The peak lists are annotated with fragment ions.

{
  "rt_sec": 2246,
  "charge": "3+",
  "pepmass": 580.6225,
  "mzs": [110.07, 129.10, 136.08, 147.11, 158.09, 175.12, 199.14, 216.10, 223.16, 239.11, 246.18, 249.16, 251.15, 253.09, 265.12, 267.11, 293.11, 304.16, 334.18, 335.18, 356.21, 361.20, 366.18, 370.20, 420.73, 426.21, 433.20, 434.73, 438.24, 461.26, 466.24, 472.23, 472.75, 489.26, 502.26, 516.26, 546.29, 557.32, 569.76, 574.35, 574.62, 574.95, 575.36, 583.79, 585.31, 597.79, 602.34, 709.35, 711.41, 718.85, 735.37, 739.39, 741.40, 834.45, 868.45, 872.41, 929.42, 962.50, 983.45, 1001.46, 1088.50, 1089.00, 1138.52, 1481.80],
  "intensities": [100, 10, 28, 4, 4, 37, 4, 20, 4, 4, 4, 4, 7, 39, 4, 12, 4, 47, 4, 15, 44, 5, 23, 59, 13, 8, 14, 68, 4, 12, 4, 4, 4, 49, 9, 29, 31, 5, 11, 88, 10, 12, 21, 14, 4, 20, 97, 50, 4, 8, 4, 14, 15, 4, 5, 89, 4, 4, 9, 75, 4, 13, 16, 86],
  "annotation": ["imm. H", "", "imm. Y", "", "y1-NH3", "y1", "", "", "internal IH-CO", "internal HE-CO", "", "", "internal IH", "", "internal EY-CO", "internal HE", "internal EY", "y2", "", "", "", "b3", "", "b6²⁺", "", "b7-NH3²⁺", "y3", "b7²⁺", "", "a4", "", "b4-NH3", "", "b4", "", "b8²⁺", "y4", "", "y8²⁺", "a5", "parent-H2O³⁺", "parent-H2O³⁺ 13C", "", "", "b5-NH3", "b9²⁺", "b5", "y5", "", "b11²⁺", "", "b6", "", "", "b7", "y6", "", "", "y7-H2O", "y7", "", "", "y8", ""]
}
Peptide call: RFGQIHEYYLEQ(deam)R
How sure: very strong, 99%
Modifications: deamidation on Q12 | Calculated mass: 1738.8427 Da | Error: +1.7 ppm | Bonds covered: 10 of 12 | Source protein: Testis-specific Y-encoded-like protein 6 (TSPYL6, Q8N831) | Location: 229-241 | Precursor neutral mass: 1738.846 Da | Order taken from the database: R1-G3

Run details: Taxonomy: Homo sapiens. Protein digestion was performed with trypsin. Precursors were fragmented using HCD.